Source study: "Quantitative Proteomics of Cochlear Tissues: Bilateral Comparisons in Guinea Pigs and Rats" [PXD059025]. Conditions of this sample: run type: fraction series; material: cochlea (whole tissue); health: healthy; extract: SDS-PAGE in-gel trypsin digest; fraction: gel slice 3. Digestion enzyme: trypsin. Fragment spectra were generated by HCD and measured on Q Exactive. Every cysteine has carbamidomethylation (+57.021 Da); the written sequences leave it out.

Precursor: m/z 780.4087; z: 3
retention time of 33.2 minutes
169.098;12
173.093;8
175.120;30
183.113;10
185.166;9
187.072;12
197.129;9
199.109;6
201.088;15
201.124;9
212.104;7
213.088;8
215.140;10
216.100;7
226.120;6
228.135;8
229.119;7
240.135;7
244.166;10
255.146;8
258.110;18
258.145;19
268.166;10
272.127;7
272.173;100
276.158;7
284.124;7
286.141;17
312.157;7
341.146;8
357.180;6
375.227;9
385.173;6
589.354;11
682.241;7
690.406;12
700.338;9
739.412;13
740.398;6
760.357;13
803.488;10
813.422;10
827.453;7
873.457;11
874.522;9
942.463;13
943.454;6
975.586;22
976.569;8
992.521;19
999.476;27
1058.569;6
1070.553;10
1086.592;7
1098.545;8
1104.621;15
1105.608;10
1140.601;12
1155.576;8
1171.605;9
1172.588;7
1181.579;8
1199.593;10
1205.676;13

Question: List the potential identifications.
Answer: AEDREVLEGVTPAVLTQSGDPR (99%)

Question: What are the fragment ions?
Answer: 175.120 (y1); 272.173 (y2); 760.357 (y7); 873.457 (y8); 1140.601 (y11); 201.088 (b2); 700.338 (b6); 813.422 (b7); 942.463 (b8); 999.476 (b9); 1098.545 (b10); 1199.593 (b11); 255.146 (y2-17); 1181.579 (b11-18); 173.093 (a2); 1070.553 (a10); 1171.605 (a11); 240.135 (internal-GVT-18); 258.145 (internal-GVT); 268.166 (internal-PAV); 286.141 (internal-EGV)

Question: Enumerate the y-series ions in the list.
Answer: y1, y2, y7, y8 and y11.

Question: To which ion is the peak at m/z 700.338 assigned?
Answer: The peak at m/z 700.338 comes from b6, that is, the first 6 residues (AEDREV), charge 1+.

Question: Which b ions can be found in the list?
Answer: b2, b6, b7, b8, b9, b10 and b11.

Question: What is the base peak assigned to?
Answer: The identity of the m/z 272.173 peak is y2: the last 2 residues (PR), charge 1+.